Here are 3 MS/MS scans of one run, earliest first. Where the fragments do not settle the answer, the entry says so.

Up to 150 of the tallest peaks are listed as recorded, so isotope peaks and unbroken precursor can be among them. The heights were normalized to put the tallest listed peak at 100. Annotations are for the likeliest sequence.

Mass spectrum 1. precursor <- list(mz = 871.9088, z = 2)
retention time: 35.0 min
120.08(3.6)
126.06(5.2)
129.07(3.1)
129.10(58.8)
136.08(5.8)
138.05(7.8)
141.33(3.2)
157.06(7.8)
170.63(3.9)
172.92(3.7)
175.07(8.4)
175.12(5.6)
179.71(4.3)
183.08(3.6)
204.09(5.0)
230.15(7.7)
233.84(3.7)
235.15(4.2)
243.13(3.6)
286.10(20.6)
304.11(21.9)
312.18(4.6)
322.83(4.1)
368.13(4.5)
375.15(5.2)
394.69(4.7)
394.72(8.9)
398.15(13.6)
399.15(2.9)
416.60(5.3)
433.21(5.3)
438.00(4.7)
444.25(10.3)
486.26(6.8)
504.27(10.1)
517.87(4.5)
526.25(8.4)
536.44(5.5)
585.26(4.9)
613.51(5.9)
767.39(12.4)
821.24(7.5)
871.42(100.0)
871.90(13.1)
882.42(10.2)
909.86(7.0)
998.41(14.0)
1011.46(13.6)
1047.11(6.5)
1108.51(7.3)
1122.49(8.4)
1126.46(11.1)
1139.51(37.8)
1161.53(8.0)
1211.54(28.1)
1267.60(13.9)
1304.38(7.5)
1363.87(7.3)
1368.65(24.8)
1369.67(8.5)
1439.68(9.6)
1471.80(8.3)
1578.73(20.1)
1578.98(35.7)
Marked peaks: y9 (1139.51), y11 (1368.65), b3 (304.11), b3-H2O (286.10), y10 (1267.60), y3 (398.15), y8 (1011.46), precursor^2 (871.90), y6 (767.39), y7 (882.42), y12 (1439.68), y9-NH3 (1122.49), y4 (526.25), b2 (175.07), b2-H2O (157.06), b4 (375.15), y2-H2O (243.13), y3 13C (399.15)
Top candidate: SSEATKQEDQIKDEL with a sodium ion in place of a proton (+21.982 Da) (unlocalised)
Confidence: fairly high, 90%
Next best: n/a
Neutral mass: 1741.803 Da

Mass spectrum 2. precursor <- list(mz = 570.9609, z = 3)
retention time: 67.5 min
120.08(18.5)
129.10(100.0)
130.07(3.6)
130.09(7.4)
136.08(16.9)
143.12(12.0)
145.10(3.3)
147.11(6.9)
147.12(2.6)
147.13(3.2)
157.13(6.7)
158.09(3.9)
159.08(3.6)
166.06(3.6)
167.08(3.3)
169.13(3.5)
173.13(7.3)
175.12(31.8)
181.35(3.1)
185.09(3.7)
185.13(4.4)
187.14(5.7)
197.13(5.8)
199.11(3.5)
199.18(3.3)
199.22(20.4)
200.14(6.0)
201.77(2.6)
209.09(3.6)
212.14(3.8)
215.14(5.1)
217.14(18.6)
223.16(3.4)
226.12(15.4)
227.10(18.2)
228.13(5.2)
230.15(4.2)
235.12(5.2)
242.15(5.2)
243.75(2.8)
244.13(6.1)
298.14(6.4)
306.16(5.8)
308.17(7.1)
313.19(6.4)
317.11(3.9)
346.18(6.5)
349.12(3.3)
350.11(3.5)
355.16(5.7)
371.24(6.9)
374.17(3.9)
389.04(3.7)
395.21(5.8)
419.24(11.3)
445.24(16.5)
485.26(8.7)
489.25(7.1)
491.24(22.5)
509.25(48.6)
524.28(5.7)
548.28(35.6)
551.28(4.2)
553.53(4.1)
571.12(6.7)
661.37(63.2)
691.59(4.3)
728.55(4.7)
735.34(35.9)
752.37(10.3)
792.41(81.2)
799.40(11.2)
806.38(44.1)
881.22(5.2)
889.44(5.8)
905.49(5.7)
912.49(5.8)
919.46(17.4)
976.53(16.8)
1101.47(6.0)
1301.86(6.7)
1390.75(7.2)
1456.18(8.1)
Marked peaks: y6 (792.41), y5 (661.37), b4 (509.25), b7 (806.38), b6 (735.34), y4 (548.28), y1 (175.12), b4-H2O (491.24), PE internal (227.10), b8 (919.46), y8 (976.53), a1 (143.12), y3 (419.24), b2 (308.17), AI-CO internal (157.13), PEA internal (298.14), y2 (306.16), b3 (395.21), y7 (905.49), AI internal (185.13), MLE internal (374.17), y1-NH3 (158.09), PE-H2O internal (209.09), PE-CO internal (199.11)
Top candidate: [Carbamidomethyl]-IHSNPEAIMLELMR
Confidence: medium, 75%
Next best: IH[Carbamidomethyl]SNPEAIMLELMR - very low, 10%
Protein match: Cathepsin B-like cysteine proteinase (cb2, Q95PM1)
Residues: 245-258
Protein's organism: Schistosoma mansoni
Neutral mass: 1709.861 Da

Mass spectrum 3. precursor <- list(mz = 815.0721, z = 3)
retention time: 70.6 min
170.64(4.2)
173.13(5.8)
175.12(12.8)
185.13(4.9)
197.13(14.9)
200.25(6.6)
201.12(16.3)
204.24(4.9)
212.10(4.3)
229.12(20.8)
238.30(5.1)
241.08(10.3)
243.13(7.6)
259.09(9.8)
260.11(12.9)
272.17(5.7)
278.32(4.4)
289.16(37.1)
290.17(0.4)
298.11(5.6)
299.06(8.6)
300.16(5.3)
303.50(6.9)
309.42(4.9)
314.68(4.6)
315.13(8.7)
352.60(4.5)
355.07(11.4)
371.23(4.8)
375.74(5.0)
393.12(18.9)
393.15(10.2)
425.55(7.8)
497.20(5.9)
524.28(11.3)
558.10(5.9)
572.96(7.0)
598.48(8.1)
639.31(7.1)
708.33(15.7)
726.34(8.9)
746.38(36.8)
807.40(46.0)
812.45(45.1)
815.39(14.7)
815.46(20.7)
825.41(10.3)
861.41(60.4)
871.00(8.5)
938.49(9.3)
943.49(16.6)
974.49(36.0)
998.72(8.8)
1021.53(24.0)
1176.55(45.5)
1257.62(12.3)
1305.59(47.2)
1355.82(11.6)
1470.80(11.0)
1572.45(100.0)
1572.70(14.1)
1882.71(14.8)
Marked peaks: y7 (861.41), y11 (1305.59), b9-H2O (807.40), y10 (1176.55), y2 (289.16), y6 (746.38), y8 (974.49), b11-H2O (1021.53), ID internal (229.12), TV internal (201.12), b8-H2O (708.33), y1 (175.12), b6 (524.28), b9 (825.41), b10 (938.49), b8 (726.34), b7 (639.31), TV-CO internal (173.13), y2 13C (290.17)
Top candidate: [Carbamidomethyl]-APAGGIDSVLTVESDIDTQLDNR
Confidence: low, 40%
Next best: n/a
Neutral mass: 2442.194 Da

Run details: The sample was sourced from Schistosoma mansoni. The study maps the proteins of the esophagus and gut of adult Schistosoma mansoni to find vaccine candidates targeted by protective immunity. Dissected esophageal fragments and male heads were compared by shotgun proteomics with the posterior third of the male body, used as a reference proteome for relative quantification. Digestion enzyme: trypsin.